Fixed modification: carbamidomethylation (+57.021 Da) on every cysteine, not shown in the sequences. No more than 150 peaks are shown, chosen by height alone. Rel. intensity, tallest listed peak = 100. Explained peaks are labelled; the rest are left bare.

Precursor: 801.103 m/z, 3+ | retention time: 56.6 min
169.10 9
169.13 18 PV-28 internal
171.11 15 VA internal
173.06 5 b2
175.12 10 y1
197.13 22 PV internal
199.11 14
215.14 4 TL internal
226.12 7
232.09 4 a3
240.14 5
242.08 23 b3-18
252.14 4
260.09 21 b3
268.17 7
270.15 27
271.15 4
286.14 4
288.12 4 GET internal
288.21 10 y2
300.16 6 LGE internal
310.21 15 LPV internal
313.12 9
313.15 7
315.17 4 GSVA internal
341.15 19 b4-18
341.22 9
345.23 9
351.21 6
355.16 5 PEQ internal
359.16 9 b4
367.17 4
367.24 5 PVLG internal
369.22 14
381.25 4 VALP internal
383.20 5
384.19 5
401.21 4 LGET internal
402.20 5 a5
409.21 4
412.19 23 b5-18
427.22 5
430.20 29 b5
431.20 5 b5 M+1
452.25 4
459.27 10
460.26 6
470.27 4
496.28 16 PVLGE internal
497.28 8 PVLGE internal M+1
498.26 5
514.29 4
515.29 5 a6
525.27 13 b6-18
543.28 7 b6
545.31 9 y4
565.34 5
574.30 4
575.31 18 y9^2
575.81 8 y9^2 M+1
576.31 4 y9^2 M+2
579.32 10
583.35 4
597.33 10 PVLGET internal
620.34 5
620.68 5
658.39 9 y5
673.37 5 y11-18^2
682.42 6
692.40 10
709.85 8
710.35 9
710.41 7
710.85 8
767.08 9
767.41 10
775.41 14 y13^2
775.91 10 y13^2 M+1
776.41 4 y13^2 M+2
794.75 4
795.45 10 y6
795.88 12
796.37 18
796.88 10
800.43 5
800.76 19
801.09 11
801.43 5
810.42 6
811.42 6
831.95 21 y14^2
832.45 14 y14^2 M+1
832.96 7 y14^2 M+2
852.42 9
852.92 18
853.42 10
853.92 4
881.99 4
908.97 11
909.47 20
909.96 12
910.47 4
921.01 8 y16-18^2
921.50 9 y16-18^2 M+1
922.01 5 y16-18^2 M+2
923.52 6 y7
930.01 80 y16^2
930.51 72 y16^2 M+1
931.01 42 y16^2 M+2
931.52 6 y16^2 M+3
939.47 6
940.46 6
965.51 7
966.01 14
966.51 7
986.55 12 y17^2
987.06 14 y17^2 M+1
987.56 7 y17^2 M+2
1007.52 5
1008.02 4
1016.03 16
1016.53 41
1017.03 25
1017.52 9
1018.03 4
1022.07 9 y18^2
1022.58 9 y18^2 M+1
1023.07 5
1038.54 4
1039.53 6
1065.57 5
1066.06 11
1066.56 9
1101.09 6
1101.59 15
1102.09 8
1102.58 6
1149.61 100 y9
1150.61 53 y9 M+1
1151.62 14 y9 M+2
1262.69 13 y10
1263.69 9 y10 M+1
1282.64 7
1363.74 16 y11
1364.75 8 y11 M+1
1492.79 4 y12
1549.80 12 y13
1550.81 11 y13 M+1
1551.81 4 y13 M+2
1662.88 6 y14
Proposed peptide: DGSVALPVLGETLPEQHLQELR
How sure: 99%
Chemical formula: C105H173N29O35; Calculated mass: 2400.2649 Da; Bonds covered: 17 of 21
Likely also present: TPAVTLLLGDHGWVEHVDNGIR, 3+, precursor 800.43. Ions: b2 199.11, b3 270.15, y3 345.23, b4 369.22, y4 459.27, b5 470.27, y5 574.30, b6 583.35, y7 810.42, y8 939.47, y9 1038.54

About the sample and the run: The sample derives from Homo sapiens. MS2 fragmentation method: HCD.